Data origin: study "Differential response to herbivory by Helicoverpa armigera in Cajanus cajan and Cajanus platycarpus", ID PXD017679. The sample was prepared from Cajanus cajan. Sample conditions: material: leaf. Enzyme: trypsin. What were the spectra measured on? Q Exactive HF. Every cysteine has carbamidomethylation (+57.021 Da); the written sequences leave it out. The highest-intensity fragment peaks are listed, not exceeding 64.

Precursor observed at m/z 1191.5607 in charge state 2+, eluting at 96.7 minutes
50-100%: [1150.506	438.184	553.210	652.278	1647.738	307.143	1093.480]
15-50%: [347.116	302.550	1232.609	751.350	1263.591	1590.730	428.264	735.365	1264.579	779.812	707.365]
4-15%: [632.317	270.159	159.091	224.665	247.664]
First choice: KIWCFGPETLGPNMVVDMCK (confidence 0.99)
PTMs: only the fixed ones
Theoretical neutral mass: 2381.1040 Da
Error: +1.2 ppm
Explained intensity: 85%
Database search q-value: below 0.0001
Protein match: Elongation factor 2 (KK1_029179, A0A151S2W2)
Labelled peaks:
159.09  imm. W
307.14  y2
347.12  internal WC
428.26  b3
438.18  y3
553.21  y4
652.28  y5
707.37  a5
735.37  b5
751.35  y6
1093.48  y9
1150.51  y10
1232.61  b10
1263.59  y11
1590.73  y14
1647.74  y15